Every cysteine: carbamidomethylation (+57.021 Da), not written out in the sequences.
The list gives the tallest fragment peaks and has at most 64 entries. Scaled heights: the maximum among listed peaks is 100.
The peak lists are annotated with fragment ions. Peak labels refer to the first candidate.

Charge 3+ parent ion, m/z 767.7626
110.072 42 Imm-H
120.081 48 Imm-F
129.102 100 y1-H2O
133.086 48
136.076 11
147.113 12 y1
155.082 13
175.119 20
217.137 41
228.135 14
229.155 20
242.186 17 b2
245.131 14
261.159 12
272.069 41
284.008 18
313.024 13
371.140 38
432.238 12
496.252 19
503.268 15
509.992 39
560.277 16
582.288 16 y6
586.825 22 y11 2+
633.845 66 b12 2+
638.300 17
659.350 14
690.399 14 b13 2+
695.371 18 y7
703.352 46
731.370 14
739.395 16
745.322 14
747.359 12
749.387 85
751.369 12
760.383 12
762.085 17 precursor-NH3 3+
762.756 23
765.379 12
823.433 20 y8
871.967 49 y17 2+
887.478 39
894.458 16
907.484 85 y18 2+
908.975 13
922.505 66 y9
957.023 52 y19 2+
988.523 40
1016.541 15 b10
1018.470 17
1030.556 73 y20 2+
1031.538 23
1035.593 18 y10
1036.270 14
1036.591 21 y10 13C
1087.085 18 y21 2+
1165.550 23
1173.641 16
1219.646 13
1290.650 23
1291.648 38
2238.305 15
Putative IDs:
1) KLFVASNQGALHIVQLSGGSFK, high
Mods: none
Formula: C105H169N29O29
Theoretical neutral mass: 2300.2641 Da
Error: +0.8 ppm
Intensity explained: 45%
Order not shown by the fragments: S6-A10, S17-F21

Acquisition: The sample was obtained from Homo sapiens. Note that fragmentation was by HCD.